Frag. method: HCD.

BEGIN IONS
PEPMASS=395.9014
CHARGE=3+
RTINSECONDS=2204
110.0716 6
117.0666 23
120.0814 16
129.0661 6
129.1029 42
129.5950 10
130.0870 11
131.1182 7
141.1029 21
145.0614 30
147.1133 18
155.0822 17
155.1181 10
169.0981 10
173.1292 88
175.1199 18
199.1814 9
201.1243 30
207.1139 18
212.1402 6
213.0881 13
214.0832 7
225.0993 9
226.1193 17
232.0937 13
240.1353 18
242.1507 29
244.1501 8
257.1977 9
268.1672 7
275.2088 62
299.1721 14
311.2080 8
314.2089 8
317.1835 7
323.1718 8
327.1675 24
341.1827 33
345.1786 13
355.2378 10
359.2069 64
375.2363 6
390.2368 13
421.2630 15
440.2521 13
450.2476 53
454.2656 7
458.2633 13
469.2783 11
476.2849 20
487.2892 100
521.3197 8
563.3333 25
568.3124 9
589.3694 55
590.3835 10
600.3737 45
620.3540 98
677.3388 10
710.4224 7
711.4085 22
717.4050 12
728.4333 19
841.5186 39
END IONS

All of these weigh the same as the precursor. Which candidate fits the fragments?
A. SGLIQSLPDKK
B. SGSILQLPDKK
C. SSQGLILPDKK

Option B. Matched fragment ions of the b and y series: 8 for A, 14 for B and 6 for C.

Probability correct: 99%
Fragment ions:
a2: 117.07
y1-H2O: 129.10
y2-NH3++: 129.60
y1-NH3: 130.09
b2: 145.06
y1: 147.11
b3-H2O: 214.08
b3: 232.09
y4++: 244.15
y2-H2O: 257.20
y2: 275.21
internal-SIL: 314.21
a4: 317.18
b4-H2O: 327.17
internal-PDK: 341.18
b4: 345.18
internal-ILQ: 355.24
y3: 390.24
y7++: 421.26
b5-H2O: 440.25
internal-LPDK: 454.27
b5: 458.26
y4-H2O: 469.28
y4: 487.29
y9++: 521.32
b6-H2O: 568.31
y5: 600.37
y6-H2O: 710.42
y6-NH3: 711.41
y6: 728.43
y7: 841.52